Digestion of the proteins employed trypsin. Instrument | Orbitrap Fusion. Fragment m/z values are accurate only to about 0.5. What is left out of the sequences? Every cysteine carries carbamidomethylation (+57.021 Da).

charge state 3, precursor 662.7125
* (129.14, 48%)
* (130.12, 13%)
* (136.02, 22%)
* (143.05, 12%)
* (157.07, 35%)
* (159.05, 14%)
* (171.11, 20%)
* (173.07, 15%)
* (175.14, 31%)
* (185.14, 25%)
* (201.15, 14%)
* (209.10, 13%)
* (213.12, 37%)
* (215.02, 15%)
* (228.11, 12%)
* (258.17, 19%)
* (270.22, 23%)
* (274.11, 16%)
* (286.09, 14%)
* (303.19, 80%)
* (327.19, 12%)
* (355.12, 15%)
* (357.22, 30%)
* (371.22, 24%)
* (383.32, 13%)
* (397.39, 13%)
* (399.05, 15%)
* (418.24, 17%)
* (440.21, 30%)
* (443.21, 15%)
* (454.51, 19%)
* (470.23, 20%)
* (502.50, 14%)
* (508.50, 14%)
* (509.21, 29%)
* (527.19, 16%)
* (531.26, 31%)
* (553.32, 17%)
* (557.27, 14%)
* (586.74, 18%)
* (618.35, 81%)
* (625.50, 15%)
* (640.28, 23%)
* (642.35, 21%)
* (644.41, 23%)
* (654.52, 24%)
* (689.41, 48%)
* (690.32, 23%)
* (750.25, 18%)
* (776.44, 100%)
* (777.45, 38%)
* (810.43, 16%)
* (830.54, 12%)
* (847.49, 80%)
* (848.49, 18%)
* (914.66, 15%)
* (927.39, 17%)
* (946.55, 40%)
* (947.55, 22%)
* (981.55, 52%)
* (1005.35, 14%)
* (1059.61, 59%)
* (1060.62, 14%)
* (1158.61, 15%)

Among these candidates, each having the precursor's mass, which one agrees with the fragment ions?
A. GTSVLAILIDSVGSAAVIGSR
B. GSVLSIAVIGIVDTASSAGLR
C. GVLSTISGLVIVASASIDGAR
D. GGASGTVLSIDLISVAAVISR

Choose C, GVLSTISGLVIVASASIDGAR.

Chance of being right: 99%
Peak labels: a2 (129.14), b2 (157.07), y1 (175.14), b3 (270.22), y3 (303.19), b4 (357.22), y4 (418.24), b5-18 (440.21), y5 (531.26), b6-18 (553.32), y6 (618.35), y7 (689.41), y7 isotope (690.32), y8 (776.44), y8 isotope (777.45), b9-18 (810.43), y9 (847.49), y9 isotope (848.49), y10 (946.55), y10 isotope (947.55), y11 (1059.61), y11 isotope (1060.62), y12 (1158.61)